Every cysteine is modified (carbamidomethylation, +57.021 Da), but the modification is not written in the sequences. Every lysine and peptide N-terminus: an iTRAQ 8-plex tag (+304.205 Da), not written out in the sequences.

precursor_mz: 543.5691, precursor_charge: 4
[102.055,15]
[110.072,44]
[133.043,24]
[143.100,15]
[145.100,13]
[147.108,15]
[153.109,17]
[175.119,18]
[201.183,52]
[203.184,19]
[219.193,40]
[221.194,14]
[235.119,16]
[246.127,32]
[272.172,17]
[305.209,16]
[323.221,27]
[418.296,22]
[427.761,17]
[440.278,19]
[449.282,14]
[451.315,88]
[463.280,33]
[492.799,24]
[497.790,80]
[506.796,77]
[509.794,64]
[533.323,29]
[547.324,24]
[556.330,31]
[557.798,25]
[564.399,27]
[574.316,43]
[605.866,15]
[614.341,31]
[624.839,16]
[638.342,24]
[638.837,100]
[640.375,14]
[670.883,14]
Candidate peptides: {"RIESLN(+0.98)EEIAFLK": "60%", "another sequence or form": "40%"}
Ions assigned: y1+ = 451.315, y2+ = 564.399, b6++ = 509.794, b7++ = 574.316, b8++ = 638.837, immonium E = 102.055, whole tag = 305.209

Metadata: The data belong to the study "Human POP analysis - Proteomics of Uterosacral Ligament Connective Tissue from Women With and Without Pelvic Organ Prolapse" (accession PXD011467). Derived from Homo sapiens. Recorded for this sample: material: uterosacral ligament connective tissue. Protease used: trypsin. Acquired on Q Exactive.